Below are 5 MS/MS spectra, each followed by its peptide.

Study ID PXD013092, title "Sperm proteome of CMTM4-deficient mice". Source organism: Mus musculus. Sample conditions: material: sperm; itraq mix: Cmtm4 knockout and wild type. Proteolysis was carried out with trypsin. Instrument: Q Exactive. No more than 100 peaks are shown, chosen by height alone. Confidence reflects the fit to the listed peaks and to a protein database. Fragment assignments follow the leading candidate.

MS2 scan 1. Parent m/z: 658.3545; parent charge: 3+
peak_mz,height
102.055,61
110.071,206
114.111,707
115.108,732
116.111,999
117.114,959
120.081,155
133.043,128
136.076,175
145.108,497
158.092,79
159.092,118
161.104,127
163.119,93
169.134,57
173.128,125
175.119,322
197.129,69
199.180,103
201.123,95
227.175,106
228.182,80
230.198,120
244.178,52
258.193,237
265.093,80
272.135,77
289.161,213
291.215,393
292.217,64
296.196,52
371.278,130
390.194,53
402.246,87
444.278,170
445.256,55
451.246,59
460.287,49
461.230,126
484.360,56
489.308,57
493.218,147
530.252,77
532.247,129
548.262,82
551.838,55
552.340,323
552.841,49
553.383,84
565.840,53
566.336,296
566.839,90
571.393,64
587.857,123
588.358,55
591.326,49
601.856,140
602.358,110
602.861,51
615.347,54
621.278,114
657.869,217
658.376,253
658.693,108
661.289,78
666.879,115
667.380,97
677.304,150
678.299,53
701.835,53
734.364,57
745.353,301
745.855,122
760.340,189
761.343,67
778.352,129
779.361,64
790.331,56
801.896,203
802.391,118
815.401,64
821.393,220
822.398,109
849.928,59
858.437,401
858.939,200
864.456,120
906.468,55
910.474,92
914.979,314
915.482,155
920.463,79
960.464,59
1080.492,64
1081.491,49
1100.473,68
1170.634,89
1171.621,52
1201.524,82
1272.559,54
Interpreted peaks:
mz,ion
102.06,E immonium
114.11,tag reporter
115.11,tag reporter
116.11,tag reporter
117.11,tag reporter
145.11,cleaved tag
158.09,y1-NH3
175.12,y1
230.20,a1
258.19,b1
272.14,y2-NH3
289.16,y2
371.28,b2
484.36,b3
532.25,y5
553.38,b4-H2O
571.39,b4
661.29,y6
701.84,y13++
745.35,y14++
745.86,y14++ 13C
790.33,y7
801.90,y15++
802.39,y15++ 13C
849.93,y16-NH3++
858.44,y16++
858.94,y16++ 13C
1100.47,y10-NH3
1201.52,y11-NH3
1272.56,y12-NH3
Sequence: (itraq4)-ILISLATGNREEGGENR
P(correct): 99%
Calculated mass: 1972.0460 Da

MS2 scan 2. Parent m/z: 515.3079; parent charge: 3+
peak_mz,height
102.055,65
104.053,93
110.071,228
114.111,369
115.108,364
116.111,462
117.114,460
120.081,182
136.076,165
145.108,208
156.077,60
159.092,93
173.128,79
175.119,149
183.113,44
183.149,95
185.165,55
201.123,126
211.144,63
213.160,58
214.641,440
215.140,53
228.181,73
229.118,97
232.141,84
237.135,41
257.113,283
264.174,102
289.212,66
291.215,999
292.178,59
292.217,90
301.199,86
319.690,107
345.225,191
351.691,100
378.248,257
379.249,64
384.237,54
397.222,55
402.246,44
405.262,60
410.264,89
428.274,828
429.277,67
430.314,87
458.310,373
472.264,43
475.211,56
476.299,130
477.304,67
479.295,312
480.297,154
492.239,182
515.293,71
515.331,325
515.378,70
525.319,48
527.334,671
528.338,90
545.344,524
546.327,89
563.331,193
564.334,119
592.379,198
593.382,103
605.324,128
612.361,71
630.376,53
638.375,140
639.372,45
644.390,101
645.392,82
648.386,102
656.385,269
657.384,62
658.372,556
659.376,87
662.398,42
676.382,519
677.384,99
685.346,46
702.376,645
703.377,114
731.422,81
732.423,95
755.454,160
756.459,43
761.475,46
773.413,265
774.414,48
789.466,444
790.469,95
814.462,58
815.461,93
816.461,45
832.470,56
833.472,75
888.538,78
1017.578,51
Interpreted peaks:
mz,ion
102.06,E immonium
104.05,M immonium
110.07,H immonium
114.11,tag reporter
115.11,tag reporter
116.11,tag reporter
117.11,tag reporter
145.11,cleaved tag
173.13,int LS-CO
183.11,int LS-H2O
185.17,int LV-CO
201.12,int LS
213.16,int LV
214.64,y2++
215.14,y2++ 13C
229.12,int VE
232.14,b1
237.14,int VH
264.17,y3++
291.22,y1
292.22,y1 13C
319.69,y4-H2O++
345.23,b2
410.26,y2-H2O
428.27,y2
429.28,y2 13C
430.31,a3
458.31,b3
545.34,b4
638.38,y4-H2O
648.39,y10-NH3++
656.39,y4
657.38,y4 13C
658.37,b5-H2O
659.38,b5-H2O 13C
676.38,b5
677.38,b5 13C
755.45,y5
756.46,y5 13C
761.48,a6
789.47,b6
790.47,b6 13C
888.54,b7
1017.58,b8
Sequence: (itraq4)-SLLSMLVEVHK(itraq4)
P(correct): 99%
Calculated mass: 1542.9047 Da

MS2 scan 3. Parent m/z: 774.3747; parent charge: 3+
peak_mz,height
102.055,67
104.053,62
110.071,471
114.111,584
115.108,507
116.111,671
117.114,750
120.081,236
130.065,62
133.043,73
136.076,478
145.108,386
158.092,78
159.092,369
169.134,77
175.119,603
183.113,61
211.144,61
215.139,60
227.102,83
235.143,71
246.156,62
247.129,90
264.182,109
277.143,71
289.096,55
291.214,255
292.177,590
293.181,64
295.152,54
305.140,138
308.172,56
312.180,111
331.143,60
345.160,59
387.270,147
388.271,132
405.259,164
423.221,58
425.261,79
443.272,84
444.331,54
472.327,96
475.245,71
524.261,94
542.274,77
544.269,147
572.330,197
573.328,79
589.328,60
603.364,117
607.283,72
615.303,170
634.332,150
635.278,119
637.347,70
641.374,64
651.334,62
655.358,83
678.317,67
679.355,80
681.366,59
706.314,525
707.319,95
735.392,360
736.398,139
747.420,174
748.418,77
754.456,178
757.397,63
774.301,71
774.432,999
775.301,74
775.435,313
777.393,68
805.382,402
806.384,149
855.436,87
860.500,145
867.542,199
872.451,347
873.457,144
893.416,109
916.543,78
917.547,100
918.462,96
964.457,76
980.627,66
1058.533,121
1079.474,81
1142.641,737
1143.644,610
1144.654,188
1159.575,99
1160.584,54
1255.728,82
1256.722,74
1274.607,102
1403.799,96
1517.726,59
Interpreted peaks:
mz,ion
102.06,E immonium
110.07,H immonium
114.11,tag reporter
115.11,tag reporter
116.11,tag reporter
117.11,tag reporter
120.08,F immonium
133.04,C(cam) immonium
136.08,Y immonium
145.11,cleaved tag
158.09,y1-NH3
159.09,W immonium
175.12,y1
277.14,a1
289.10,int GC(cam)A
295.15,y2-NH3
305.14,b1
312.18,y2
331.14,int LGC(cam)
425.26,y3
475.25,b3
572.33,y4
573.33,y4 13C
607.28,a4
635.28,b4
678.32,a5
706.31,b5
707.32,b5 13C
735.39,y5
736.40,y5 13C
805.38,b6
806.38,b6 13C
872.45,y6
873.46,y6 13C
918.46,b7
1058.53,y7
1159.58,y8
1160.58,y8 13C
1274.61,y9
Sequence: (itraq4)-C(cam)LGC(cam)AVIEDTWHYFLHR
P(correct): 99%
Calculated mass: 2320.1003 Da

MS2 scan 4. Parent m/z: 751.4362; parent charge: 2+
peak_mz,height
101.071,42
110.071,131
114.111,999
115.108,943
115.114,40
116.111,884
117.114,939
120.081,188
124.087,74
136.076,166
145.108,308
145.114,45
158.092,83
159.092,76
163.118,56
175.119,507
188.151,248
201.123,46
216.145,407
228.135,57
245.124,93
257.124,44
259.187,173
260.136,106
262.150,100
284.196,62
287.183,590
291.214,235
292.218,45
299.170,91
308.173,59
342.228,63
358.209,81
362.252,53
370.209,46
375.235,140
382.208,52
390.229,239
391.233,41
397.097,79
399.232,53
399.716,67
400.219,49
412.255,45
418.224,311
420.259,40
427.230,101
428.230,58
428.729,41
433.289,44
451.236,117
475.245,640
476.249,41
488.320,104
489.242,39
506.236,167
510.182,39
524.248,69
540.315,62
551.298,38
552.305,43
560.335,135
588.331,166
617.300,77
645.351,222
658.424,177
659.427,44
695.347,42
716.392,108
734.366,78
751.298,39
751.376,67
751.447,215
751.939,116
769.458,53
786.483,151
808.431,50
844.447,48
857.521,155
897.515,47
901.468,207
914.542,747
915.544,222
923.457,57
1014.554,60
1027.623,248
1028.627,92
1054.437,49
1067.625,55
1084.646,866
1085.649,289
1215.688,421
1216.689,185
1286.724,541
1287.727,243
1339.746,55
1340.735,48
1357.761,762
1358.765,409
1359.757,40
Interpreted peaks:
mz,ion
101.07,Q immonium
114.11,tag reporter
115.11,tag reporter
115.11,tag reporter
116.11,tag reporter
117.11,tag reporter
145.11,cleaved tag
158.09,y1-NH3
175.12,y1
188.15,a1
201.12,int LS
216.15,b1
228.14,int GLG
245.12,y2-NH3
257.12,int GAQ
259.19,a2
262.15,y2
284.20,int GLI
287.18,b2
299.17,int QGL
358.21,y3-NH3
370.21,int LGAQ
375.24,y3
390.23,a3
391.23,a3 13C
412.26,int QGLI
418.22,b3
420.26,y8-H2O++
475.25,b4
476.25,b4 13C
488.32,y4
560.34,a5
588.33,b5
645.35,b6
658.42,y6
659.43,y6 13C
716.39,b7
769.46,y7-NH3
786.48,y7
844.45,b8
857.52,y8
897.52,y9-NH3
901.47,b9
914.54,y9
915.54,y9 13C
1014.55,b10
1027.62,y10
1028.63,y10 13C
1067.63,y11-NH3
1084.65,y11
1085.65,y11 13C
1215.69,y12
1216.69,y12 13C
1286.72,y13
1287.73,y13 13C
Sequence: (itraq4)-AAMGLGAQGLILSR
P(correct): 99%
Calculated mass: 1500.8568 Da

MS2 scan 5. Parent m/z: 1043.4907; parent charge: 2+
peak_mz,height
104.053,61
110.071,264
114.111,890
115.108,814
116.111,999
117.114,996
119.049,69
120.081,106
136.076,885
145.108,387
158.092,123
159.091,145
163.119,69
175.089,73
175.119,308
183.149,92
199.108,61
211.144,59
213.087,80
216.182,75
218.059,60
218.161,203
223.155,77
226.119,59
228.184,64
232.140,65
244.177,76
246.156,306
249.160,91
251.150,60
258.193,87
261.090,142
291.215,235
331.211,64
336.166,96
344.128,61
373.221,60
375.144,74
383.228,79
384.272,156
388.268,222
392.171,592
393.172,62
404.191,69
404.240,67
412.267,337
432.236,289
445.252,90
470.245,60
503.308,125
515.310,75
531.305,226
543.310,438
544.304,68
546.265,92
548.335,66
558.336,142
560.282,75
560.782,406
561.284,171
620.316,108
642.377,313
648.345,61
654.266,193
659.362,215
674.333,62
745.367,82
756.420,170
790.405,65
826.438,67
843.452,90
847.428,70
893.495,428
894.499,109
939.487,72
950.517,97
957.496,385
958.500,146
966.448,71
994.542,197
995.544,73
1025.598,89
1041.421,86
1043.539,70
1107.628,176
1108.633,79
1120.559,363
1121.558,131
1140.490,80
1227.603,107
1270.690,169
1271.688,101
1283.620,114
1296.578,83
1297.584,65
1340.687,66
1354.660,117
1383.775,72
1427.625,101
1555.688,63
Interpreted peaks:
mz,ion
104.05,M immonium
114.11,tag reporter
115.11,tag reporter
116.11,tag reporter
117.11,tag reporter
120.08,F immonium
145.11,cleaved tag
158.09,y1-NH3
159.09,W immonium
175.12,y1
218.16,a1
232.14,y2
246.16,b1
375.14,y3-NH3
392.17,y3
393.17,y3 13C
404.24,a2
432.24,b2
503.31,a3
531.31,b3
654.27,y5
659.36,b4
790.41,b5
847.43,b6
1041.42,y8
1140.49,y9
1296.58,y11
1297.58,y11 13C
1427.63,y12
1555.69,y13
Sequence: (itraq4)-TWVQMGVVSWNFDC(cam)GR
P(correct): 99%
Calculated mass: 2084.9682 Da